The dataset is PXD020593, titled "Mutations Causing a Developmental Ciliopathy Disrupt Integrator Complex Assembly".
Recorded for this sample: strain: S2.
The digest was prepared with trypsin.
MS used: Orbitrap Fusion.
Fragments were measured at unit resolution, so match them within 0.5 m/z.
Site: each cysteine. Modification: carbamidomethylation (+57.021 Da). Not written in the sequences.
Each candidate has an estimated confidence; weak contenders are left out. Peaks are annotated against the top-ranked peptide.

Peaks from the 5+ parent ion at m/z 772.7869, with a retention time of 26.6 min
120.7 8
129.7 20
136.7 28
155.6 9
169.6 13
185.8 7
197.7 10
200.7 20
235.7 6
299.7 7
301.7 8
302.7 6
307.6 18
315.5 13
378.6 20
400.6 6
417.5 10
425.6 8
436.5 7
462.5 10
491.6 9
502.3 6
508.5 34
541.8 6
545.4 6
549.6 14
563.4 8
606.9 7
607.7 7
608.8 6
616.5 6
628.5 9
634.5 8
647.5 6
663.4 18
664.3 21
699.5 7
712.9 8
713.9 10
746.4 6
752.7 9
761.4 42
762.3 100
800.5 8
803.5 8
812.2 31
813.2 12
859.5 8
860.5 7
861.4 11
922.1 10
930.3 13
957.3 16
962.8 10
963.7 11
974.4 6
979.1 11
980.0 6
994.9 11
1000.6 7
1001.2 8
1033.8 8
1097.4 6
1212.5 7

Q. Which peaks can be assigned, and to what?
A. 307.6 = y2 | 378.6 = y3 | 491.6 = y4 | 628.5 = y5 | 699.5 = y6 | 549.6 = y9²⁺ | 812.2 = y14²⁺ | 1212.5 = y22²⁺ | 315.5 = b4 | 462.5 = b5 | 563.4 = b6 | 634.5 = b7 | 616.5 = b7-H2O

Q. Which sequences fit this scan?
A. {"GAADFTAQVIVLNHPGQIANGYTPVLDCHTAHIACK": "99%"}

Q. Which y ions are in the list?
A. y2, y3, y4, y5, y6, y9, y14 and y22.